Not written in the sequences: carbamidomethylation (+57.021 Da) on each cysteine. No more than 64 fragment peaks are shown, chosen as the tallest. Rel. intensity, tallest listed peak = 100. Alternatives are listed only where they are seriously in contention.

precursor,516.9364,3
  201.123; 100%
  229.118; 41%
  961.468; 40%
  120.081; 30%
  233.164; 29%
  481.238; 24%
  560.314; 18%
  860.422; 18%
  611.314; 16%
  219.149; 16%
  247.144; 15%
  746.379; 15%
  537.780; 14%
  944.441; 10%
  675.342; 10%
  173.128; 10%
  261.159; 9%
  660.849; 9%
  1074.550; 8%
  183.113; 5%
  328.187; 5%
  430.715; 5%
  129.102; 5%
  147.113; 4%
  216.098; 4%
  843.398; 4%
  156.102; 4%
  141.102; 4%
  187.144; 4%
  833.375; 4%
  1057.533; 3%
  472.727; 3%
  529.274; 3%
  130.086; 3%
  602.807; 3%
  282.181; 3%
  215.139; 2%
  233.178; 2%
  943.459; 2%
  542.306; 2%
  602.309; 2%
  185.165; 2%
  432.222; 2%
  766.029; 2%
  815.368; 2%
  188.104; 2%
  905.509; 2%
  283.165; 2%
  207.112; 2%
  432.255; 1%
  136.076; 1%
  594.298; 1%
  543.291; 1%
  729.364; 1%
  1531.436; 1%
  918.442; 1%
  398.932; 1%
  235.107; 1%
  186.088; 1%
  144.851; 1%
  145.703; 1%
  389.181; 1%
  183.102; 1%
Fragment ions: y1 +K = 147.11, y3 +RE = 432.26, y4 +Q = 560.31, y5 +D = 675.34, y6 +A = 746.38, y7 +N = 860.42, y7²⁺ = 430.72, y8 +T = 961.47, y8²⁺ = 481.24, y9 +I = 1074.55, y9²⁺ = 537.78, y10²⁺ +F = 611.31, y11²⁺ +V = 660.85, b2 +DL = 229.12, b3 +V = 328.19, y1-H2O = 129.10, y1-NH3 = 130.09, y4-H2O = 542.31, y4-NH3 = 543.29, y7-NH3 = 843.40, y8-H2O = 943.46, y8-NH3 = 944.44, y8-NH3²⁺ = 472.73, y9-NH3 = 1057.53, y10-H2O²⁺ = 602.31, a2 = 201.12, int NA = 186.09, int IT-CO = 187.14, int TN-CO = 188.10, int IT = 215.14, int TN = 216.10, int VF-CO = 219.15, int FI-CO = 233.16, int VF = 247.14, int FI = 261.16, Imm-F = 120.08, y10-H2O²⁺ M+1 = 602.81
Interpretation: DLVFITNADQREK
Confidence: 99%
Lower-ranked matches: n/a
Molecular formula: C67H109N19O23; Monoisotopic mass: 1547.7944 Da; Precursor mass error: -4.5 ppm; Bonds covered: 10 of 12

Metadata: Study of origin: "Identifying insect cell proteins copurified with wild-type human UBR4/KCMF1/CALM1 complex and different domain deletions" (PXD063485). This sample is of Trichoplusia ni origin. Sample details: strain: High Five cells; material: purified recombinant human UBR4/KCMF1/CALM1 complex with copurified insect proteins; extract: HisTrap affinity and size-exclusion purification. Proteins were digested with trypsin. Fragmentation: HCD; instrument: Orbitrap Exploris 480.